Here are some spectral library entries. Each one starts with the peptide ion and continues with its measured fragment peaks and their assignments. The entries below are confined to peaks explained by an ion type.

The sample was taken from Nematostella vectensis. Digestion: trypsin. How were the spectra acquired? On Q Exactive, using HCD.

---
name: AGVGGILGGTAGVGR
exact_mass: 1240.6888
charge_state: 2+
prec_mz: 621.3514
mz_array: [1014.5671, 957.5518, 900.5367, 787.4412, 674.3576, 617.3346, 612.3399, 455.2621, 437.2497, 427.2665, 388.2289, 342.1769, 341.2175, 314.1816, 285.1563, 257.1607, 232.1398, 228.1342, 200.1393, 175.1194, 171.1127, 143.1176, 129.0658, 101.0714, 86.0969]
intensity_array: [23, 10, 11, 88, 100, 19, 5, 13, 6, 37, 7, 16, 6, 16, 9, 6, 10, 26, 6, 10, 6, 6, 6, 19, 76]
ion: ["y12", "y11", "y10", "y9", "y8", "y7", "precursor-H2O²⁺", "b6", "b6-H2O", "a6", "y4", "b5", "int. GGIL", "y3-NH3", "b4", "a4", "y2", "b3", "a3", "y1", "int. GI", "int. GI-CO", "b2", "a2", "imm. L/I"]
Reliability: firm, 99%